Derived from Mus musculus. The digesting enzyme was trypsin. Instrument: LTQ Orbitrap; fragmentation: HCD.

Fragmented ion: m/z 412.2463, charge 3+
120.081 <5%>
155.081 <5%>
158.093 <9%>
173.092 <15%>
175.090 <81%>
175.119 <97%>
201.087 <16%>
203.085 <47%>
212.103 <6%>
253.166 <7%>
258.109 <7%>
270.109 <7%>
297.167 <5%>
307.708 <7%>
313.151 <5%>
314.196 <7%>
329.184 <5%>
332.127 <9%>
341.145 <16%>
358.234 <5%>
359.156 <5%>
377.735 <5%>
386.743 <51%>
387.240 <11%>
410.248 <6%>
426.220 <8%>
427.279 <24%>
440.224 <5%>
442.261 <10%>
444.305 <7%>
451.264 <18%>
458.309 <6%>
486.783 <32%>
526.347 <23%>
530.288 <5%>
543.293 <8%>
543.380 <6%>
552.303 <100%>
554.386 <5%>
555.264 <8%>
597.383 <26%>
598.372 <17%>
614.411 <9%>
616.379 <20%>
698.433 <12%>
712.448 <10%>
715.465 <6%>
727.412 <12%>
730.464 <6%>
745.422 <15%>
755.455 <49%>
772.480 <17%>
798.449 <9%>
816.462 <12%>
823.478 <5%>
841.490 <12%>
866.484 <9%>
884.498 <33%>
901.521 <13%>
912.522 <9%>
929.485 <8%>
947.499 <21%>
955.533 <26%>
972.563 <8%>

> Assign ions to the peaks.
175.119 [y1], 444.305 [y3], 614.411 [y5], 307.708 [y5^2], 715.465 [y6], 358.234 [y6^2], 772.480 [y7], 386.743 [y7^2], 901.521 [y8], 451.264 [y8^2], 972.563 [y9], 486.783 [y9^2], 552.303 [y10^2], 158.093 [y1-17], 314.196 [y2-17], 427.279 [y3-17], 526.347 [y4-17], 597.383 [y5-17], 698.433 [y6-17], 755.455 [y7-17], 377.735 [y7-18^2], 884.498 [y8-17], 442.261 [y8-18^2], 955.533 [y9-17], 543.293 [y10-18^2], 155.081 [int TA-18], 173.092 [int TA], 175.090 [int MA-28], 201.087 [int AE], 203.085 [int MA], 258.109 [int AEG], 329.184 [int GTAV], 332.127 [int MAE], 359.156 [int AEGT]

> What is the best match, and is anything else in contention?
1. [+32.0564]-VMAEGTAVLRR (90%)

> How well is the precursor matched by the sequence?
Expected m/z 412.2461; deviation +0.4 ppm.

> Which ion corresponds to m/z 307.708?
m/z 307.708 is y5^2: the last 5 residues (AVLRR), charge 2+.

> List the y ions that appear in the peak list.
y1, y3, y5, y6, y7, y8, y9 and y10.

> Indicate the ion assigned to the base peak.
You are looking at y10^2 at m/z 552.303, which corresponds to the last 10 residues (MAEGTAVLRR), charge 2+.